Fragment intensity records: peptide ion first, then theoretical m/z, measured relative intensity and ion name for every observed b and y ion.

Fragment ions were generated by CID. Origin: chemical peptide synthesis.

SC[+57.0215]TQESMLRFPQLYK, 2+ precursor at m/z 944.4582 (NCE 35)
310.176; 26 <y(2)> | 349.118; 6 <b(3)> | 423.260; 31 <y(3)>
476.274; 3 <y(7)(2+)> | 477.176; 10 <b(4)> | 547.242; 6 <b(9)(2+)>
551.319; 21 <y(4)> | 598.336; 17 <y(9)(2+)> | 606.219; 32 <b(5)>
648.372; 82 <y(5)> | 669.302; 30 <b(11)(2+)> | 693.251; 21 <b(6)>
706.374; 30 <y(11)(2+)> | 733.332; 20 <b(12)(2+)> | 770.403; 24 <y(12)(2+)>
795.440; 100 <y(6)> | 820.927; 46 <y(13)(2+)> | 824.291; 29 <b(7)>
871.405; 47 <b(14)(2+)> | 937.375; 18 <b(8)> | 951.541; 24 <y(7)>
1064.625; 24 <y(8)> | 1093.476; 80 <b(9)> | 1195.666; 37 <y(9)>
1240.545; 80 <b(10)> | 1282.698; 63 <y(10)> | 1337.598; 7 <b(11)>
1411.740; 22 <y(11)> | 1465.656; 20 <b(12)> | 1539.799; 3 <y(12)>
1578.740; 62 <b(13)> | 1741.804; 15 <b(14)>

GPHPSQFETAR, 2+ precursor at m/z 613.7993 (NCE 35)
175.119; 1 <y(1)> | 246.156; 1 <y(2)> | 292.140; 13 <b(3)>
312.161; 1 <y(5)(2+)> | 347.204; 3 <y(3)> | 376.180; 1 <b(7)(2+)>
376.190; 1 <y(6)(2+)> | 389.193; 1 <b(4)> | 419.706; 1 <y(7)(2+)>
440.701; 1 <b(8)(2+)> | 468.233; 14 <y(8)(2+)> | 476.225; 2 <b(5)>
476.246; 2 <y(4)> | 491.225; 1 <b(9)(2+)> | 526.743; 1 <b(10)(2+)>
536.762; 100 <y(9)(2+)> | 585.289; 1 <y(10)(2+)> | 604.284; 15 <b(6)>
623.315; 2 <y(5)> | 751.352; 2 <b(7)> | 751.373; 2 <y(6)>
838.405; 13 <y(7)> | 880.395; 2 <b(8)> | 935.458; 59 <y(8)>
981.442; 1 <b(9)> | 1052.480; 1 <b(10)> | 1072.517; 3 <y(9)>

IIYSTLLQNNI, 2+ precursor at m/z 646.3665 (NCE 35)
227.175; 12 <b(2)> | 246.145; 5 <y(2)> | 360.188; 24 <y(3)>
390.239; 19 <b(3)> | 477.271; 12 <b(4)> | 488.246; 71 <y(4)>
578.318; 23 <b(5)> | 601.330; 100 <y(5)> | 691.403; 73 <b(6)>
714.414; 21 <y(6)> | 804.487; 73 <b(7)> | 815.462; 18 <y(7)>
902.494; 39 <y(8)> | 932.545; 39 <b(8)> | 1046.588; 15 <b(9)>
1065.557; 18 <y(9)> | 1160.631; 12 <b(10)> | 1178.642; 1 <y(10)>

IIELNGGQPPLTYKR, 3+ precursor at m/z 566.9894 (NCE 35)
175.119; 1 <y(1)> | 227.175; 9 <b(2)> | 284.166; 1 <y(4)(2+)>
303.214; 1 <y(2)> | 356.218; 4 <b(3)> | 389.235; 1 <y(6)(2+)>
437.761; 12 <y(7)(2+)> | 466.277; 2 <y(3)> | 469.302; 3 <b(4)>
501.790; 1 <y(8)(2+)> | 530.301; 4 <y(9)(2+)> | 558.812; 12 <y(10)(2+)>
583.345; 2 <b(5)> | 615.833; 18 <y(11)(2+)> | 640.366; 1 <b(6)>
672.375; 17 <y(12)(2+)> | 680.409; 1 <y(5)> | 697.388; 1 <b(7)>
736.896; 100 <y(13)(2+)> | 762.925; 1 <b(14)(2+)> | 777.462; 2 <y(6)>
793.438; 9 <y(14)(2+)> | 825.446; 2 <b(8)> | 874.515; 3 <y(7)>
922.499; 1 <b(9)> | 1002.573; 1 <y(8)> | 1019.552; 1 <b(10)>
1132.636; 1 <b(11)> | 1230.659; 1 <y(11)>